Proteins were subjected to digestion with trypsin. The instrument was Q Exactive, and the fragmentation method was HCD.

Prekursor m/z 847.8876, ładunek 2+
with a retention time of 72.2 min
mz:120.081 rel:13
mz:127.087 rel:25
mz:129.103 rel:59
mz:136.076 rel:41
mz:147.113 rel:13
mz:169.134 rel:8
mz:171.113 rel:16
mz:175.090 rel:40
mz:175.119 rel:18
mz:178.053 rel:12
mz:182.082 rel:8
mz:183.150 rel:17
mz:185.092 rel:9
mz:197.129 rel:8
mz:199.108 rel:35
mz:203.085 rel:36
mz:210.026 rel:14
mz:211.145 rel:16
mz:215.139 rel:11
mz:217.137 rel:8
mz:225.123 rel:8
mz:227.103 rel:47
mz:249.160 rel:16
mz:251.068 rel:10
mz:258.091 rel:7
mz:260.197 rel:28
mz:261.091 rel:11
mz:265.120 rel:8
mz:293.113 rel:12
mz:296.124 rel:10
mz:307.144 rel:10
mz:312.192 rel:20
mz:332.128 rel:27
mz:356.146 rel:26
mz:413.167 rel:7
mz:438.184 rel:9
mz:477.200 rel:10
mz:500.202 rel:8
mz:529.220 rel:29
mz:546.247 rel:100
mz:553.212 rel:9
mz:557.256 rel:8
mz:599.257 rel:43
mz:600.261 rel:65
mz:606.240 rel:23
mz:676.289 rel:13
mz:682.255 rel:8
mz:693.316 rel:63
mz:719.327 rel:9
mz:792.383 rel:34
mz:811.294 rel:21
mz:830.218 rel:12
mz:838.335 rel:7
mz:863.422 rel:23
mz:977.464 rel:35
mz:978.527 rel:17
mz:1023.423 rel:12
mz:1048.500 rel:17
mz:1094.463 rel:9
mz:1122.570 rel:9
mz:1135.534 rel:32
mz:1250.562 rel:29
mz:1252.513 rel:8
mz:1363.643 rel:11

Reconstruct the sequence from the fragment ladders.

From precursor m/z 847.8876 and charge 2+, the neutral mass comes to 1693.761 Da.

Starting from water plus a proton (19.018), the y series reads from the C-terminus:
y1 175.119: +156.101 = R
y? 546.247: +371.128 = an unresolved gap
y? 693.316: +147.069 = F
y? 792.383: +99.067 = V
y? 863.422: +71.039 = A
y? 977.464: +114.042 = N
y? 1048.500: +71.036 = A
y? 1135.534: +87.034 = S
y? 1250.562: +115.028 = D
y? 1363.643: +113.081 = L/I
Mass difference, last y ion to MH+: 331.12 = an unresolved gap

b-ion series, N-terminus onward, starting at 1.007 (a proton):
b2 203.085: +202.078 = a gap, perhaps A + M, or D + S, or T + T
b3 332.128: +129.043 = E

What the steps support is <gap 202.078>ELDSANAVF<gap 371.128>R; they leave the rest open. Each L may be isoleucine.

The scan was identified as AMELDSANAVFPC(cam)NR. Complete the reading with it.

- AM: calculated 202.078, observed 202.078
- PC(cam)N: calculated 371.126, observed 371.128
The peptide's calculated mass is 1693.755 Da.

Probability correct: 99%
Explained peaks: 546.247: y4; 693.316: y5; 175.090: a2; 203.085: b2; 977.464: y8; 792.383: y6; 1135.534: y10; 529.220: y4-NH3; 1250.562: y11; 332.128: b3; 863.422: y7; 175.119: y1; 1048.500: y9; 120.081: Imm-F; 676.289: y5-NH3; 1363.643: y12